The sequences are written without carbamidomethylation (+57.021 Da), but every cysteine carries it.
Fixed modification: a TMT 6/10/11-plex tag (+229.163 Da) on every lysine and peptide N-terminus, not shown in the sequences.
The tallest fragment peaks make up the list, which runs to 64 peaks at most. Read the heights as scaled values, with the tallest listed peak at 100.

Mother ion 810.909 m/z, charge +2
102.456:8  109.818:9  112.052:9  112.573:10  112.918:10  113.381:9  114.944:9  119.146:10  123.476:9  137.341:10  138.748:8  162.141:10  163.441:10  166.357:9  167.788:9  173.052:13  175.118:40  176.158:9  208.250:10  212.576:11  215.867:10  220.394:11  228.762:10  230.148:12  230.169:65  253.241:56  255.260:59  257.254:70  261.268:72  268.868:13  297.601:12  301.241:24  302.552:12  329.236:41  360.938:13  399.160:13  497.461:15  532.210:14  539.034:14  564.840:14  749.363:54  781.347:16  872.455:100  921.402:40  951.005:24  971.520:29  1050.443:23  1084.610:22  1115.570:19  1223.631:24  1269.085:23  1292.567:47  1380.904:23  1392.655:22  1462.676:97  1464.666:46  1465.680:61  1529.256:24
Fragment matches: 175.118 y1; 749.363 y6; 921.402 y8; 1050.443 y9; 1292.567 y11; 329.236 b1; 872.455 b6; 971.520 b7; 1084.610 b8; 301.241 a1; 230.169 tag ion
Top hit: VIEEGDVLCSDR
Probability correct: 99%
Other candidates: n/a
Formula: C64[13C]4H114N17[15N]O25S
Share of listed intensity explained: 33%
Bonds covered: 7 of 11
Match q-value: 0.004
Measured neutral mass: 1619.803 Da
Residues the ladder does not order: I2-E3, G5-D6, C9-D11

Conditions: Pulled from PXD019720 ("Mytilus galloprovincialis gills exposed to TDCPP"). Source organism: Mytilus galloprovincialis. Conditions of this sample: run type: fraction series; material: gills; mixed conditions: control, solvent control (acetone) and TDCPP 10 µg/L at 7 and 28 days; extract: high pH reversed-phase peptide fraction; fraction: fraction 1. Protease used: trypsin. The instrument in this experiment was LTQ Orbitrap Elite.